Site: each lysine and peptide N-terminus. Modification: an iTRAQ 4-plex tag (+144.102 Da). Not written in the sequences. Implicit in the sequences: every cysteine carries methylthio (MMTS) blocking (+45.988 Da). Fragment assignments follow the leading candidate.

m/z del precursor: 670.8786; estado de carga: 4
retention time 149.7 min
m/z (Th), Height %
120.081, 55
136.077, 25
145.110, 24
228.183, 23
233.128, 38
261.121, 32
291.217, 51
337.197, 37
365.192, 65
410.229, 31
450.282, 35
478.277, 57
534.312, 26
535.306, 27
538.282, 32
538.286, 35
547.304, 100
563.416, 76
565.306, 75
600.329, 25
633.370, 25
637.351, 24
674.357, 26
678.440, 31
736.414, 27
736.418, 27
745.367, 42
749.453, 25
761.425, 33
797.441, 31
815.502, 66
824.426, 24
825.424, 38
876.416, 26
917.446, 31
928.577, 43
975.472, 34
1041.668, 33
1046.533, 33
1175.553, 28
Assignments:
* 824.426 = y15++
* 410.229 = b3
* 538.286 = b4
* 637.351 = b5
* 736.418 = b6
* 534.312 = y9-H2O++
* 145.110 = cleaved tag
What it could be:
* AGHQVVVVVSAMSGETDRLLQLAR (about even, 60%)
* none of these (about even, 40%)
Probably mixed in: GYLSPYFVNNQDKMVAELENPYILLHDKK [z=6] - y1 291.217, b2 365.192, b3 478.277, b4 565.306, y3 678.440, y4 815.502, b6 825.424, y5 928.577, y6 1041.668

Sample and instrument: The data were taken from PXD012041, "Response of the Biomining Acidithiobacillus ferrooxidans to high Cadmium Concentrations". Organism: Acidithiobacillus ferrooxidans ATCC 53993. Enzymatic digestion was performed using trypsin. Measurements were performed with TripleTOF 5600 as the instrument.